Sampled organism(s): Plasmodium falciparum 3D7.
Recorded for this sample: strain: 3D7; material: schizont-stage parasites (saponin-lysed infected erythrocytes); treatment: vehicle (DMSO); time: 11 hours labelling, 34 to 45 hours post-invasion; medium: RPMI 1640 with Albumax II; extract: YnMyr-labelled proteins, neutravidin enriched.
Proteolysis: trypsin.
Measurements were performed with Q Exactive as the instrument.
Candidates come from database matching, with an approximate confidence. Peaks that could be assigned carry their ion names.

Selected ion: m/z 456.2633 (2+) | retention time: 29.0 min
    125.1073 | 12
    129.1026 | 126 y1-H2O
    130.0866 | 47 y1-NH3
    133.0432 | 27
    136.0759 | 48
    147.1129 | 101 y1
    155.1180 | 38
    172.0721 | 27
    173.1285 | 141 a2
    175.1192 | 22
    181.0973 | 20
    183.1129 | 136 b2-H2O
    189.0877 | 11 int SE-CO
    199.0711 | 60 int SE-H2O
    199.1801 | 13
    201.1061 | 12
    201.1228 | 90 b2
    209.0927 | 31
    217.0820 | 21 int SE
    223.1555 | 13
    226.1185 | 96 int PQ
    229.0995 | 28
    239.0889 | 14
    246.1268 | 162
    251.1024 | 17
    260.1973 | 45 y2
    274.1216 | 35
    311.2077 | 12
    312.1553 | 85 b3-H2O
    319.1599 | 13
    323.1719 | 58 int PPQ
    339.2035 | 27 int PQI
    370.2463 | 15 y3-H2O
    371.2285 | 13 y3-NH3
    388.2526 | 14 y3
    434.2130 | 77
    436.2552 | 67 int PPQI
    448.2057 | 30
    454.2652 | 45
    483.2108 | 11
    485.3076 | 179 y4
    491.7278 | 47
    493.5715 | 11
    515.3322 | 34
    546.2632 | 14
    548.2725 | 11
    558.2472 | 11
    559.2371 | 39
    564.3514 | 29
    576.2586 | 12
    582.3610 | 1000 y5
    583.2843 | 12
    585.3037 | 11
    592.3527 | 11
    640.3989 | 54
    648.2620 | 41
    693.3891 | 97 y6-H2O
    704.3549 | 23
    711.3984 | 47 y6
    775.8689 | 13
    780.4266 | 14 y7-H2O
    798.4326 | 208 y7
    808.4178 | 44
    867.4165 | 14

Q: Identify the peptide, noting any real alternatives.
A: LSEPPQIK - confident